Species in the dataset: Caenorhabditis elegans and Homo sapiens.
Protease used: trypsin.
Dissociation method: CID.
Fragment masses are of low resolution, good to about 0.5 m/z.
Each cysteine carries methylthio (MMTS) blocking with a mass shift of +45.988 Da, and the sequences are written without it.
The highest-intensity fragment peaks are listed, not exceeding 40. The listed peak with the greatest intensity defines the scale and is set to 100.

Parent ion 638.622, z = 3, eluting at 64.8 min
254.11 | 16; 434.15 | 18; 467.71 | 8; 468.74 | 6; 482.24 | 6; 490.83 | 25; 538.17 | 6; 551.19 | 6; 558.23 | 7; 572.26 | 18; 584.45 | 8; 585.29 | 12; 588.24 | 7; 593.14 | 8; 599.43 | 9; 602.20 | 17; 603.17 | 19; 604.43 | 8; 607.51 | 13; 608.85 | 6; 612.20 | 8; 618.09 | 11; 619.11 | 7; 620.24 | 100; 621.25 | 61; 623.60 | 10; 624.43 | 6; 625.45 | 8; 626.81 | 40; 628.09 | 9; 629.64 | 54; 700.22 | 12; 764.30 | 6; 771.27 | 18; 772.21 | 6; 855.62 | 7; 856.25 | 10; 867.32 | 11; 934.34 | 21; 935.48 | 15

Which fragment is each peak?
ion	m/z
y_5	551.19
y_6	700.22
y_7	771.27
y_8	934.34
y_8++	467.71
y_10++	588.24
b_5	538.17
b_8	867.32
b_8++	434.15
b_9++	490.83
b_10++	572.26
b_11++	607.51
b_15++	856.25
y_7 iso1	772.21
y_8 iso1	935.48

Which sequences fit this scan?
DHADVSNQLYACYAIGK [almost certain]

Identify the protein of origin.
V-type proton ATPase subunit B, brain isoform (ATP6V1B2, P21281, Homo sapiens), residues 414 to 430.

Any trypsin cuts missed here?
Zero missed sites.